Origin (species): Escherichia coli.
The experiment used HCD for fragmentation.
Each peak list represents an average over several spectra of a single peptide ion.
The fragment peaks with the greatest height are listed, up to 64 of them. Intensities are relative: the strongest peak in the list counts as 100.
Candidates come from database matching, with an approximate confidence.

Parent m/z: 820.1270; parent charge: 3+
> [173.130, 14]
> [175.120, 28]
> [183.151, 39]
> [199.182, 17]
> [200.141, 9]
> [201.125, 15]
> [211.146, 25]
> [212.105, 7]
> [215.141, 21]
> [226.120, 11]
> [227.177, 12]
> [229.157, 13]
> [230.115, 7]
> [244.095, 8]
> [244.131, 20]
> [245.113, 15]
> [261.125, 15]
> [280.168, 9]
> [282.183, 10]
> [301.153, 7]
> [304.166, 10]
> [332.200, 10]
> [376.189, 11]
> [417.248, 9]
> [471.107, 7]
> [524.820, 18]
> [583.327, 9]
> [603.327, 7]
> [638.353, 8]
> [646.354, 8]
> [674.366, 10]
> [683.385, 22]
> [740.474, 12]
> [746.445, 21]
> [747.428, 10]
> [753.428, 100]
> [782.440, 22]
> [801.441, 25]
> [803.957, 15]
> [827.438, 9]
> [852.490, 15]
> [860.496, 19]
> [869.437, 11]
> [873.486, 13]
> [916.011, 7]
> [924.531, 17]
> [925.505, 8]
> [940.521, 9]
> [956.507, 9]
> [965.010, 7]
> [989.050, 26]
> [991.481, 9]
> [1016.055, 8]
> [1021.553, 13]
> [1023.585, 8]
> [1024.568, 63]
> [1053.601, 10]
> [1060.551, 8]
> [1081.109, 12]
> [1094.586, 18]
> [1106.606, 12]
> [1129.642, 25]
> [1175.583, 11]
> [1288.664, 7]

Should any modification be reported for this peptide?
Negative.

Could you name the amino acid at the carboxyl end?
Arginine [R].

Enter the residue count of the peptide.
Residue count: 22.

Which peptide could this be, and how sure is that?
* LSPIAEQLDKISDGYISALLRR (confident)

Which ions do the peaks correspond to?
a2 (173.130), y1 (175.120), b2 (201.125), b3-H2O (280.168), PIA internal (282.183), y9++ (524.820), y13++ (746.445), y20+++ (753.428), y21+++ (782.440), y14++ (803.957), b8 (852.490), y15++ (860.496), y16++ (924.531), y17++ (989.050), y18-NH3++ (1016.055), y18++ (1024.568), y19++ (1081.109), y20++ (1129.642)